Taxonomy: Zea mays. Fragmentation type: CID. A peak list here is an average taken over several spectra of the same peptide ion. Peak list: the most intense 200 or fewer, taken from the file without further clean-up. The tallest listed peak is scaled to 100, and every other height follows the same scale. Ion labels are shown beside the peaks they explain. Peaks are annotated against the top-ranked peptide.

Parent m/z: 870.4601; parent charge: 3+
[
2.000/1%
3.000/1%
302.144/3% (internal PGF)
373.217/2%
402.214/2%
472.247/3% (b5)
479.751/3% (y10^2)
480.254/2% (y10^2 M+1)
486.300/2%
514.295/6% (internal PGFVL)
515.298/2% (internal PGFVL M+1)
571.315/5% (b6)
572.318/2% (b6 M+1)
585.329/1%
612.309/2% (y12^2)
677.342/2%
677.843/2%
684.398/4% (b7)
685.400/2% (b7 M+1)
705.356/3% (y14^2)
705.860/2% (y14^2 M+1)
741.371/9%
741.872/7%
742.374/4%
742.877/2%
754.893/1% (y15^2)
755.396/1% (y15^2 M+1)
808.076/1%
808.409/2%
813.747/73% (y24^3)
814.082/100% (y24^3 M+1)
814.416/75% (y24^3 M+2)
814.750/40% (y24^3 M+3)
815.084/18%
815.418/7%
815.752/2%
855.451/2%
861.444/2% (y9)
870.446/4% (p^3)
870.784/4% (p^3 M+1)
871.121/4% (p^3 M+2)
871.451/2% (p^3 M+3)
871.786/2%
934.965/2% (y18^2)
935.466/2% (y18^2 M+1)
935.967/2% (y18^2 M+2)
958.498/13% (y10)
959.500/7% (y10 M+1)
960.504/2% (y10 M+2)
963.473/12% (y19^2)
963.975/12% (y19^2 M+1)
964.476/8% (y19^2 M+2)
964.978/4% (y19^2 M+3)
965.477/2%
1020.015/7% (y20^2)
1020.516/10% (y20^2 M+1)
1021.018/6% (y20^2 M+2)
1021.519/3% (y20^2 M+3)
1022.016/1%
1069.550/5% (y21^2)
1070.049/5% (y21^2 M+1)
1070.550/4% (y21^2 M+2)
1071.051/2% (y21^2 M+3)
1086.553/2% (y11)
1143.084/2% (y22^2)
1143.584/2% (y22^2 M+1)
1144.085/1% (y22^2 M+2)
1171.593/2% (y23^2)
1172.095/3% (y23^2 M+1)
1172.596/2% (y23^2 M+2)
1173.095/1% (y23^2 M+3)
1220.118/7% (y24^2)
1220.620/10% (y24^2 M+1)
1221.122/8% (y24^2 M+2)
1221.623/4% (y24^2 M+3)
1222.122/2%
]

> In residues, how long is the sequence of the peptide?
26 residues in total.

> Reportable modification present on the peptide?
Yep: carbamidomethylation on C9.

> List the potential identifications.
AVPGFVLGC(+57.02)SLVSVHQPPSGLAGFGR
ID confidence: 99%